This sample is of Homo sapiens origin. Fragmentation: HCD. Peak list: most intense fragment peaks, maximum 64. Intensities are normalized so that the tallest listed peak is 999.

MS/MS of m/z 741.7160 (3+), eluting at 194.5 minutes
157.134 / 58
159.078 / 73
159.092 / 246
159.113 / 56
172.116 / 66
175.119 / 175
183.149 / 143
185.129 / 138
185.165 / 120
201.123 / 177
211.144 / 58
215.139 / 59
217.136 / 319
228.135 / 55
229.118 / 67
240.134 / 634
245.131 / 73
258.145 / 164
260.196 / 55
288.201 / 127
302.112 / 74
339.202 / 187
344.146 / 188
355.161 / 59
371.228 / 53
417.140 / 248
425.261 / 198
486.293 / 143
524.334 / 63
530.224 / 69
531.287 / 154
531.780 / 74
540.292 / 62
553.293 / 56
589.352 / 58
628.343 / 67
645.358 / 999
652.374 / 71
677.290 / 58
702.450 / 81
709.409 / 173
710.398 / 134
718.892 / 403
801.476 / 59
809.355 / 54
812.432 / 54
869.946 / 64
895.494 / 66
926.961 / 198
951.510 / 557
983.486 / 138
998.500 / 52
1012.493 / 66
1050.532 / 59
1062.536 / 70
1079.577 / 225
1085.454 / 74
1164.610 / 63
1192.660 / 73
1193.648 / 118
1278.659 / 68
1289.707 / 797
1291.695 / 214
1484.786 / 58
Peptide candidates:
- ASVLDDWFPLQGGQGQVHLR (confident)
Molecular formula: C100H151N29O29 | Monoisotopic mass: 2222.1232 Da | Mass error: +1.3 ppm | Intensity explained: 70% | Cleavages seen: 13 of 19 | Protein: Extended synaptotagmin-1 (ESYT1, Q9BSJ8) | Location: 426-445 | Species: Homo sapiens
What each peak is:
157.134 / 58 [?]
159.078 / 73 [b2]
159.092 / 246 [imm(W)]
159.113 / 56 [?]
172.116 / 66 [?]
175.119 / 175 [y1]
183.149 / 143 [internal PL-CO]
185.129 / 138 [?]
185.165 / 120 [?]
201.123 / 177 [internal LD-CO]
211.144 / 58 [internal PL]
215.139 / 59 [?]
217.136 / 319 [?]
228.135 / 55 [internal QV]
229.118 / 67 [internal LD]
240.134 / 634 [b3-H2O]
245.131 / 73 [?]
258.145 / 164 [b3]
260.196 / 55 [?]
288.201 / 127 [y2]
302.112 / 74 [internal DW]
339.202 / 187 [internal PLQ]
344.146 / 188 [internal LDD]
355.161 / 59 [?]
371.228 / 53 [b4]
417.140 / 248 [internal DDW]
425.261 / 198 [y3]
486.293 / 143 [?]
524.334 / 63 [y4]
530.224 / 69 [internal LDDW]
531.287 / 154 [?]
531.780 / 74 [y10-NH3^2]
540.292 / 62 [y10^2]
553.293 / 56 [?]
589.352 / 58 [?]
628.343 / 67 [?]
645.358 / 999 [y12^2]
652.374 / 71 [?]
677.290 / 58 [?]
702.450 / 81 [?]
709.409 / 173 [y6]
710.398 / 134 [?]
718.892 / 403 [y13^2]
801.476 / 59 [?]
809.355 / 54 [?]
812.432 / 54 [?]
869.946 / 64 [?]
895.494 / 66 [?]
926.961 / 198 [y16^2]
951.510 / 557 [y9]
983.486 / 138 [y17^2]
998.500 / 52 [?]
1012.493 / 66 [?]
1050.532 / 59 [?]
1062.536 / 70 [y10-NH3]
1079.577 / 225 [y10]
1085.454 / 74 [?]
1164.610 / 63 [?]
1192.660 / 73 [y11]
1193.648 / 118 [?]
1278.659 / 68 [?]
1289.707 / 797 [y12]
1291.695 / 214 [?]
1484.786 / 58 [?]